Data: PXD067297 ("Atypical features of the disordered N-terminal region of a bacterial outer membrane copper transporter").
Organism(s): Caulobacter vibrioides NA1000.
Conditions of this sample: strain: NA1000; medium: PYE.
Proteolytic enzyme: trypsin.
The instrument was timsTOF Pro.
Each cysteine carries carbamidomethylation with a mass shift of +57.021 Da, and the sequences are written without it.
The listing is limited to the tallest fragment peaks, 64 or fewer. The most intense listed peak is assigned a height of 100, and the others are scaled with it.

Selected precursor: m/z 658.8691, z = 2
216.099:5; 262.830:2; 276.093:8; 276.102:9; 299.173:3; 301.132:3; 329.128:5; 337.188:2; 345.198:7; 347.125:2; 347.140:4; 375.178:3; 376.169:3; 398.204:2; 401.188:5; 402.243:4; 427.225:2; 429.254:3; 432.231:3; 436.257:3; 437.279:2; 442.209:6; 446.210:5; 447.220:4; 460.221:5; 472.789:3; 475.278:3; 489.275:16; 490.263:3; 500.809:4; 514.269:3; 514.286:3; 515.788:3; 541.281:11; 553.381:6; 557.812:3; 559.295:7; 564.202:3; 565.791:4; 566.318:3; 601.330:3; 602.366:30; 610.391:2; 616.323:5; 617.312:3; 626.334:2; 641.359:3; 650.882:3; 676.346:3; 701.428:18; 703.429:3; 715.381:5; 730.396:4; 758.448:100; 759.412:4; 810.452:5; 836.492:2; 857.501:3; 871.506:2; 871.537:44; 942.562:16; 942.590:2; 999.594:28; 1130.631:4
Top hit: VSMGALGVISQVR [99%]
Molecular formula: C56H101N17O17S
Monoisotopic mass: 1315.7282 Da
Precursor mass error: -3.5 ppm
Intensity explained: 68%
Bond coverage: 9 of 12
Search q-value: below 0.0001
Protein match: FAD-linked oxidoreductase (CCNA_01277, A0A0H3C651)
Protein positions: 204-216
Species: Caulobacter vibrioides
Peak annotations:
- 758.448: y7
- 871.537: y8
- 602.366: y5
- 999.594: y10
- 701.428: y6
- 942.562: y9
- 489.275: y4
- 541.281: b6-18
- 276.102: internal SMG
- 559.295: b6
- 216.099: internal SQ
- 616.323: b7
- 715.381: b8
- 446.210: b5
- 810.452: b9-18
- 1130.631: y11
- 402.243: y3
- 347.140: internal SMGA
- 299.173: internal GALG